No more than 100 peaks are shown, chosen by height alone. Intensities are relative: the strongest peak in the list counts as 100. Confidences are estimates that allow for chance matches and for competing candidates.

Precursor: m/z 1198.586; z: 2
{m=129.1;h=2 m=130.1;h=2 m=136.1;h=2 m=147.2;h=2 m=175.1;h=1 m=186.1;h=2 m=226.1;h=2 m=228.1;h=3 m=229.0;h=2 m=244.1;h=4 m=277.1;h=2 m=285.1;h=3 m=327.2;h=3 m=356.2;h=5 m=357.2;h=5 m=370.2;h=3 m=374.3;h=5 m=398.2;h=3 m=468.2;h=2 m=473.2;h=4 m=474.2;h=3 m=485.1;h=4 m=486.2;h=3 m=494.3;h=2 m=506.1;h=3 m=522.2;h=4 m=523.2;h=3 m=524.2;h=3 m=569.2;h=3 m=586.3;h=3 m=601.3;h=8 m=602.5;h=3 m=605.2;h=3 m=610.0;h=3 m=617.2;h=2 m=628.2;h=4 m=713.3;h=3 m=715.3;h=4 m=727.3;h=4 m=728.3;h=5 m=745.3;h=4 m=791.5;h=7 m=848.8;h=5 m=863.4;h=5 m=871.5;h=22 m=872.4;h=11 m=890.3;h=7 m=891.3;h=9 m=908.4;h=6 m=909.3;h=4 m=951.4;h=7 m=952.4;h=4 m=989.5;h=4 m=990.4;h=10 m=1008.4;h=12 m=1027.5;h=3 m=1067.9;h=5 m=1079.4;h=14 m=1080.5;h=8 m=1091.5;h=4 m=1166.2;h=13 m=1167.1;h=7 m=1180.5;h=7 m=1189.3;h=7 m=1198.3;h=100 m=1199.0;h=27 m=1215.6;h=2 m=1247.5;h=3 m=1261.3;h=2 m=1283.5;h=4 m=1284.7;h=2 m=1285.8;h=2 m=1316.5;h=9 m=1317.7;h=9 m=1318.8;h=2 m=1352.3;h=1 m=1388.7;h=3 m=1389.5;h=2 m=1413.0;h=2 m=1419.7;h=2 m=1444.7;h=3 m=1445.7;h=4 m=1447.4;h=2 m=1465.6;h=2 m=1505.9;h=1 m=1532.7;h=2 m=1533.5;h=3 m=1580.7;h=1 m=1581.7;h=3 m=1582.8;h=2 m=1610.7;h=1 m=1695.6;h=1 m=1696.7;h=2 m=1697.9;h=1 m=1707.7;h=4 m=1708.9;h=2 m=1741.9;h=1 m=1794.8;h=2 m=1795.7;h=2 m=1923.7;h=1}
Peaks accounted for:
147.2,y1
374.3,y3
473.2,y4
1317.7,y12
1388.7,y13
1445.7,y14
1582.8,y15
628.2,b7
951.4,b10
1008.4,b11
1079.4,b12
1247.5,b14
1419.7,b16
1532.7,b17
1695.6,b18
1794.8,b19
1923.7,b20
129.1,y1-H2O
228.1,y2-H2O
356.2,y3-H2O
990.4,b11-H2O
1189.3,precursor-H2O^2
136.1,imm. Y
952.4,b10+i
1080.5,b12+i
1318.8,y12+i
1795.7,b19+i
Top candidate: LAGEGEAGEHGAPAGDLYVQ(+0.98)VQVK (25%); alternatively LAGEGEAGEHGAPAGDLYVQVQVK via the M+1 peak (15%)

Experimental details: Proteins were proteolysed with trypsin. Acquired on Orbitrap Fusion with HCD. Fragment tolerance: 0.5 m/z.